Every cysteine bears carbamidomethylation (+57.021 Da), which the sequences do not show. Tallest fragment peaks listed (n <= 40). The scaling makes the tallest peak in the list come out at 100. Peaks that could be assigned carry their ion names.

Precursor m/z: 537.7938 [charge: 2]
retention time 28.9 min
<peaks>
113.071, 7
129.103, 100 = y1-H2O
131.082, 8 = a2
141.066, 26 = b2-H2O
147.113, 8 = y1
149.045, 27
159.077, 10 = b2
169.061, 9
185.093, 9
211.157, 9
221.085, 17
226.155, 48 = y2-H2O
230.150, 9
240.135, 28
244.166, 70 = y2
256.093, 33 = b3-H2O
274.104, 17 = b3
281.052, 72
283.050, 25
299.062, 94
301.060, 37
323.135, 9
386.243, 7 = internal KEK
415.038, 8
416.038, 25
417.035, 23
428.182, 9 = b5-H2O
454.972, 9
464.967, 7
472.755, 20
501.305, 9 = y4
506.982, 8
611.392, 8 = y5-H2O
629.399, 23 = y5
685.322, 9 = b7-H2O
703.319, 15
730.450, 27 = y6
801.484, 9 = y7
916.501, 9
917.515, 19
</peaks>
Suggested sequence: GTDATKEKPK 99%
Modifications: none | Molecular formula: C45H79N13O17 | Calculated mass: 1073.5717 Da | Share of listed intensity explained: 46% | Bond coverage: 7 of 9 | Source protein: Band 4.1-like protein 2 (EPB41L2, O43491) | Species: Homo sapiens | Order taken from the database: G1-T2, E7-K8

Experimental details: Sample organism: Homo sapiens. Frag. method: HCD.